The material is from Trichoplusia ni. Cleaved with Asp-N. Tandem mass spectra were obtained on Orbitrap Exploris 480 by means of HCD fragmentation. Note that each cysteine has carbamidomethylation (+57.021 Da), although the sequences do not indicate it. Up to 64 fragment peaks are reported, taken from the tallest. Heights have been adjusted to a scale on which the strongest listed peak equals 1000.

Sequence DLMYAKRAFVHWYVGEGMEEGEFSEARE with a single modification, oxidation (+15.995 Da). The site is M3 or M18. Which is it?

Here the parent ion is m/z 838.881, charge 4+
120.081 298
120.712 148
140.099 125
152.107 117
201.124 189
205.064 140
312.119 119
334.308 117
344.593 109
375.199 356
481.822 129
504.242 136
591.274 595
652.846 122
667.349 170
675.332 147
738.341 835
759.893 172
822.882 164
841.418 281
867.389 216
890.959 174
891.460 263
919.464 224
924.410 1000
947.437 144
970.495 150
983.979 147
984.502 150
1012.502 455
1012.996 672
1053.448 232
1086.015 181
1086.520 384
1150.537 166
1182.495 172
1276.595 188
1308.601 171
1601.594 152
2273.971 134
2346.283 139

Site: M18. Peptide: DLMYAKRAFVHWYVGEGM[Oxidation]EEGEFSEARE. M18, not M3, is consistent with b13^2+ at 841.418, b15^2+ at 919.464 and b17^2+ at 1012.502.

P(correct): 99%
Fragment assignments:
m/z 924.410: y8
m/z 738.341: y6
m/z 1012.996: b17^2+ isotope
m/z 591.274: y5
m/z 1012.502: b17^2+
m/z 1086.520: b18^2+ isotope
m/z 375.199: y3
m/z 120.081: immonium F
m/z 841.418: b13^2+
m/z 891.460: b14^2+ isotope
m/z 1053.448: y9
m/z 919.464: b15^2+
m/z 867.389: y7
m/z 201.124: a2
m/z 1086.015: b18^2+
m/z 890.959: b14^2+
m/z 759.893: b12^2+
m/z 1182.495: y10
m/z 1150.537: b19^2+
m/z 822.882: prec-64^4+
m/z 983.979: b16^2+
m/z 675.332: b17^3+
m/z 205.064: internal-GM[Oxidation]
m/z 504.242: y4